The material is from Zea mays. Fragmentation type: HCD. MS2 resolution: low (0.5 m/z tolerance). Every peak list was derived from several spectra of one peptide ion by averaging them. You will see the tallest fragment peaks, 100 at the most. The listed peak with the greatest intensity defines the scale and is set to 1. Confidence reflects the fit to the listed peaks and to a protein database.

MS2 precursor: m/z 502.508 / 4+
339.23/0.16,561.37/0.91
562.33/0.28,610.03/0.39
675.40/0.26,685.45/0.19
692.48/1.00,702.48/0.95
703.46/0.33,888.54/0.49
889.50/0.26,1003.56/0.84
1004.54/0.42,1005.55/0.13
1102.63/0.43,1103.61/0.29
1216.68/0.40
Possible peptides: {"TNLHHVWDVNVIETAMK": 0.90}
Elemental formula: C89H139N25O26S | Calculated mass: 2006.0044 Da | Bond coverage: 6 of 16
Peak annotations:
y6	692.48
b6	702.48
y5-H2O	561.37
b8	1003.56
b7	888.54
b9	1102.63
b10	1216.68
b6+i	703.46
b9+i	1103.61
b7+i	889.50
y6-NH3	675.40
b6-NH3	685.45